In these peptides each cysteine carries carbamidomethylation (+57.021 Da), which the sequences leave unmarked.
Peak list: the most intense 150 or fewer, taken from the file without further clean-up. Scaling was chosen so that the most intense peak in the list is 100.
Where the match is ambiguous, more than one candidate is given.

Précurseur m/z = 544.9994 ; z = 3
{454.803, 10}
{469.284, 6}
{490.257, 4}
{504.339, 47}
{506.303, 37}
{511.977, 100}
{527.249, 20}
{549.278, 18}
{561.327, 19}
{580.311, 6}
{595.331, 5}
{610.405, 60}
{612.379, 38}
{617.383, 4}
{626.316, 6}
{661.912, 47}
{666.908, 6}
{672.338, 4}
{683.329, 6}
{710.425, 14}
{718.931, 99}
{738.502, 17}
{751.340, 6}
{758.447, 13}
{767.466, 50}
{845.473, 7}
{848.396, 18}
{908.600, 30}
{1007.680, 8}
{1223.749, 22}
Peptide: VPNVTDVGLKPRPIK, 99%
Modified residues: none | Calculated monoisotopic mass: 1631.9723 Da | Error: +2.5 ppm | Cleavages seen: 8 of 14 | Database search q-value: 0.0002 | Neutral mass: 1631.976 Da | Order not shown by the fragments: T5-D6, G8-L9, P11-K15
What each peak is: 511.977 is y(14)³⁺; 718.931 is y(13)²⁺; 610.405 is y(5); 767.466 is y(14)²⁺; 504.339 is y(9)²⁺; 661.912 is y(12)²⁺; 612.379 is y(11)²⁺; 908.600 is y(8); 1223.749 is y(11); 527.249 is internal PNVTD; 738.502 is y(6); 710.425 is y(13)-NH3²⁺; 758.447 is y(14)-H2O²⁺; 454.803 is y(8)²⁺; 1007.680 is y(9); 626.316 is b(6)

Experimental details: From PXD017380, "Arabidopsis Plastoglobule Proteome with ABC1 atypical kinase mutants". The sample was sourced from Arabidopsis thaliana. Recorded for this sample: strain: Col-0; time: 2.5 weeks growth; medium: soil, 16 hour photoperiod. Protein digestion was performed with trypsin. For these measurements the instrument was Q Exactive.